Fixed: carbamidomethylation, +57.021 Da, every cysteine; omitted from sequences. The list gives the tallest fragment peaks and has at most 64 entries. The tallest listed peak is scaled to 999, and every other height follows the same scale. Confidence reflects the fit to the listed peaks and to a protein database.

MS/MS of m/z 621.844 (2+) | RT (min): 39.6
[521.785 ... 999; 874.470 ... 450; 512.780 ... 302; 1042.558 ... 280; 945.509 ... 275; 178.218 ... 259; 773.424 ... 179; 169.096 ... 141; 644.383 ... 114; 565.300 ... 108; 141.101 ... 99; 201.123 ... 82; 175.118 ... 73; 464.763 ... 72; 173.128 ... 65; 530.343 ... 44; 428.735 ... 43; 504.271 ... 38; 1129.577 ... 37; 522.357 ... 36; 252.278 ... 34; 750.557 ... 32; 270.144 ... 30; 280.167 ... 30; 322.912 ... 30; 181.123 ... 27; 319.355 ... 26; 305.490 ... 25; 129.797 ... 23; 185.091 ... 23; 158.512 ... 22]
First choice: LSPATENK(+114.04)LR
Assignment confidence: 99%
Alternative assignments: nothing close
Modified residues: a diglycine remnant of ubiquitin on K8
Chemical formula: C52H91N17O18
Matched intensity: 84%
Backbone bonds with an ion: 8 of 9
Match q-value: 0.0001
Taxon: Homo sapiens
Precursor neutral mass: 1241.673 Da
Residues the ladder does not order: K8-L9
Peak assignments:
[521.785 ... 999 y8(2+); 874.470 ... 450 y6; 512.780 ... 302 y8-H2O(2+); 1042.558 ... 280 y8; 945.509 ... 275 y7; 178.218 ... 259 unassigned; 773.424 ... 179 y5; 169.096 ... 141 int PA; 644.383 ... 114 y4; 565.300 ... 108 y9(2+); 141.101 ... 99 int PA-CO; 201.123 ... 82 b2; 175.118 ... 73 y1; 464.763 ... 72 unassigned; 173.128 ... 65 a2; 530.343 ... 44 y3; 428.735 ... 43 y6-H2O(2+); 504.271 ... 38 unassigned; 1129.577 ... 37 unassigned; 522.357 ... 36 unassigned; 252.278 ... 34 unassigned; 750.557 ... 32 unassigned; 270.144 ... 30 int PAT; 280.167 ... 30 b3-H2O; 322.912 ... 30 unassigned; 181.123 ... 27 unassigned; 319.355 ... 26 unassigned; 305.490 ... 25 unassigned; 129.797 ... 23 unassigned; 185.091 ... 23 int SP; 158.512 ... 22 unassigned]

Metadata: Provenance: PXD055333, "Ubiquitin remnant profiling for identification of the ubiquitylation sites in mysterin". The origin of the sample is Homo sapiens. Conditions of this sample: strain: HEK293T; material: cells; genotype: mysterin RING finger mutant (H4014N) overexpression; extract: K-ε-GG ubiquitin remnant peptide enrichment. Proteolysis was carried out with trypsin. Mass spectrometer Orbitrap Fusion Lumos, fragmentation HCD.